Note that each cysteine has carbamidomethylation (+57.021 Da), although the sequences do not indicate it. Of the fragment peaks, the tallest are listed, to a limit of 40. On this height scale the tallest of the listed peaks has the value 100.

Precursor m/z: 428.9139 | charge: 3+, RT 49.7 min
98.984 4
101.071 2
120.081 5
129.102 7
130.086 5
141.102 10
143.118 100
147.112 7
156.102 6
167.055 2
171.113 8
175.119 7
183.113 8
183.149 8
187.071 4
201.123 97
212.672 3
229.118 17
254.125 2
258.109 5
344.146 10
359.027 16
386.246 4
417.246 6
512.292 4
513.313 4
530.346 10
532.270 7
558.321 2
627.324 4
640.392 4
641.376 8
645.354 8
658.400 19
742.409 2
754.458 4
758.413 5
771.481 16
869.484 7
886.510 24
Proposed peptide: GIDIDLQNRLK (firm, 99%)
Chemical formula: C55H97N17O18
Mass error: +0.1 ppm
Share of listed intensity explained: 75%
Backbone bonds with an ion: 6 of 10
Measured neutral mass: 1283.720 Da
What each peak is:
- 143.118: a2
- 201.123: internal ID-CO
- 886.510: y7
- 658.400: y5
- 229.118: internal ID
- 771.481: y6
- 530.346: y4
- 344.146: internal DID
- 171.113: b2
- 641.376: y5-NH3
- 869.484: y7-NH3
- 147.112: y1
- 129.102: y1-H2O
- 130.086: y1-NH3
- 513.313: y4-NH3
- 754.458: y6-NH3
- 512.292: internal LQNR
- 386.246: y6^2+
- 101.071: immonium Q

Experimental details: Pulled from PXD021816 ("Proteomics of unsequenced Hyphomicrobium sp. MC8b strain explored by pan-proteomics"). The sample was sourced from Hyphomicrobium sp. MC8b. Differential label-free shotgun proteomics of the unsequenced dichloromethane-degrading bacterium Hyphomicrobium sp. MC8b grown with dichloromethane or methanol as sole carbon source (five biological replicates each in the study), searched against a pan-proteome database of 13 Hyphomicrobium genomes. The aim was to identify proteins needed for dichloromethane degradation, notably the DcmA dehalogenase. Conditions of this sample: strain: MC8b; material: cells; medium: mineral minimal medium; time: exponential phase; genome: PRJEB40967. Digest: trypsin. Measurements were performed with Q Exactive HF as the instrument.